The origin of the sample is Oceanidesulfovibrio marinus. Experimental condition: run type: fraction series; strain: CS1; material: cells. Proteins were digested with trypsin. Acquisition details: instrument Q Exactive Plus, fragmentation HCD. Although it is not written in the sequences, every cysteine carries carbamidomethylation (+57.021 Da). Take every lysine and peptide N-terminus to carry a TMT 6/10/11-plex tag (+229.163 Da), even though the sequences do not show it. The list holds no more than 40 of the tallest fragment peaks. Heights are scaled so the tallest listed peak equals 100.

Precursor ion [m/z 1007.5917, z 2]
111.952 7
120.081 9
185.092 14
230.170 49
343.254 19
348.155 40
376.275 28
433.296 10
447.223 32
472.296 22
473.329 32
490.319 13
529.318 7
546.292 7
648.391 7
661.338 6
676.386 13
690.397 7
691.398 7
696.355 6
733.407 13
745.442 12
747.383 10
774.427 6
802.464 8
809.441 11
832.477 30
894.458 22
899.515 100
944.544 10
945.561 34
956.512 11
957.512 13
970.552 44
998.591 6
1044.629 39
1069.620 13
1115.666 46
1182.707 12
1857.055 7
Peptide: LEGFGVLVAPGPSANK
Est. probability: 99%
Other candidates: none found
PTMs: only the fixed ones
Molecular formula: C87[13C]8H154N20[15N]2O25
Bond coverage: 14 of 15
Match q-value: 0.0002
Observed mass: 2013.169 Da
Order not fixed by the main ion series: S13-A14
Assigned peaks:
y1: 376.275
y2: 490.319
y4: 648.391
y5: 745.442
y6: 802.464
y7: 899.515
y8: 970.552
y9: 1069.620
y10: 1182.707
b1: 343.254
b2: 472.296
b3: 529.318
b4: 676.386
b5: 733.407
b6: 832.477
b7: 945.561
b8: 1044.629
b9: 1115.666
p-H2O^2: 998.591
internal PS: 185.092
immonium F: 120.081
tag ion: 230.170